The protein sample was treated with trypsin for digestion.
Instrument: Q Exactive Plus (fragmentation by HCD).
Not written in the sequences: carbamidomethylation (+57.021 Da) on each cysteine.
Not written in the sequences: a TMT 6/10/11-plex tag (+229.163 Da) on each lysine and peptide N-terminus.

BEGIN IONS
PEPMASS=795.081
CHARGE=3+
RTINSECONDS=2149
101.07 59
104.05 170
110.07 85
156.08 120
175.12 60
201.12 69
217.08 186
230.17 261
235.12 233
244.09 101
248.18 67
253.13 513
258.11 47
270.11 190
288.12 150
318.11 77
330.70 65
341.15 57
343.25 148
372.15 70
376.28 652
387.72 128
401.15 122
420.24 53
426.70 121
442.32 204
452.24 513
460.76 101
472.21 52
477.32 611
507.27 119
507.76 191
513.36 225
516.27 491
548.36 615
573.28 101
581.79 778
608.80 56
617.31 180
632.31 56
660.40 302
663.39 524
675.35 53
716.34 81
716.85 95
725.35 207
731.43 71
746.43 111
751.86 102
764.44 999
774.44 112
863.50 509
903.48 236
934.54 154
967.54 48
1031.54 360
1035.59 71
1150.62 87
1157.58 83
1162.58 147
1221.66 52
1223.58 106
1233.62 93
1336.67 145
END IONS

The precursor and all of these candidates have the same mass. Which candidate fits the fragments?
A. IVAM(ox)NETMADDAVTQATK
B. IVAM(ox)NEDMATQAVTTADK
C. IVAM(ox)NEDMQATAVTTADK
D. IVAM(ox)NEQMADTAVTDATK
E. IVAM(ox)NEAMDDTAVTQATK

Option D.

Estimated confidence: 99%
Fragment matches: 101.07 is imm. Q; 104.05 is imm. M; 201.12 is internal VT; 217.08 is internal DT; 230.17 is intact tag; 244.09 is internal NE; 258.11 is internal EQ; 270.11 is internal ADT-H2O; 288.12 is internal ADT; 318.11 is internal MAD; 343.25 is b1; 372.15 is internal NEQ; 376.28 is y1; 442.32 is b2; 477.32 is y2; 513.36 is b3; 548.36 is y3; 660.40 is b4; 663.39 is y4; 746.43 is y5-H2O; 764.44 is y5; 774.44 is b5; 863.50 is y6; 903.48 is b6; 934.54 is y7; 967.54 is b7-CH4SO; 1031.54 is b7; 1035.59 is y8; 1150.62 is y9; 1162.58 is b8; 1221.66 is y10; 1233.62 is b9